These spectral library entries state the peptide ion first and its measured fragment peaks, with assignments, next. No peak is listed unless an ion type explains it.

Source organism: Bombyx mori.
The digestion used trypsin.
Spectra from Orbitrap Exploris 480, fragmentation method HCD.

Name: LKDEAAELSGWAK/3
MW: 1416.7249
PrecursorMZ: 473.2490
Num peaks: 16
147.113 98 y(1)+
159.092 71 immonium W
200.140 32 y(2)-H2O+
201.124 22 y(2)-NH3+
218.151 47 y(2)+
245.077 14 int. DE
316.114 19 int. DEA
331.141 24 int. SGW
402.175 15 int. SGWA
461.253 35 y(4)+
548.284 100 y(5)+
557.294 21 b(5)+
628.330 19 b(6)+
661.369 42 y(6)+
757.374 27 b(7)+
790.410 15 y(7)+
P(correct): 0.99

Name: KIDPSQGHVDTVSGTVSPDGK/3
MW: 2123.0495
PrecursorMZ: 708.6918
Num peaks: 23
204.135 72 y(2)+
242.186 17 b(2)+
319.162 16 y(3)+
357.215 62 b(3)+
398.207 16 y(4)-H2O+
416.215 100 y(4)+
432.223 46 b(8)++
503.247 64 y(5)+
539.271 40 b(10)++
580.790 36 b(11)-H2O++
589.795 27 b(11)++
699.847 20 y(14)++
700.349 21 y(14)++ iso1
703.358 22 y(7)+
726.379 17 b(7)+
760.387 34 y(8)+
847.418 89 y(9)+
863.439 26 b(8)+
884.432 70 y(18)++
941.943 27 y(19)++
946.486 24 y(10)+
1047.533 23 y(11)+
1162.562 42 y(12)+
P(correct): 0.99

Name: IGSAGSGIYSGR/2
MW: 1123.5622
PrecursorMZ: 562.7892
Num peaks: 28
131.082 16 int. SA-CO
136.076 8 immonium Y
143.118 12 a(2)+
145.061 7 int. GS
158.093 4 y(1)-NH3+
159.077 10 int. SA
171.113 39 b(2)+
175.119 14 y(1)+
198.088 14 int. GSA-H2O
216.098 6 int. GSA
232.141 5 y(2)+
240.135 20 b(3)-H2O+
258.145 22 b(3)+
273.120 6 int. GSAG
311.173 7 b(4)-H2O+
319.173 12 y(3)+
465.210 5 y(4)-NH3+
482.237 35 y(4)+
497.243 4 y(11)-H2O++
595.321 10 y(5)+
652.343 41 y(6)+
739.375 37 y(7)+
778.387 6 y(8)-H2O+
796.397 100 y(8)+
867.434 35 y(9)+
954.466 32 y(10)+
993.478 10 y(11)-H2O+
1011.488 83 y(11)+
P(correct): 0.99

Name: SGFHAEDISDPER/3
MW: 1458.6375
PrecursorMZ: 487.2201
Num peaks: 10
175.119 39 y(1)+
384.189 8 y(3)-NH3+
401.216 100 y(3)+
429.189 13 b(4)+
453.174 11 int. HAED
500.226 13 b(5)+
516.243 11 y(4)+
603.275 29 y(5)+
629.270 8 b(6)+
744.297 50 b(7)+
P(correct): 0.99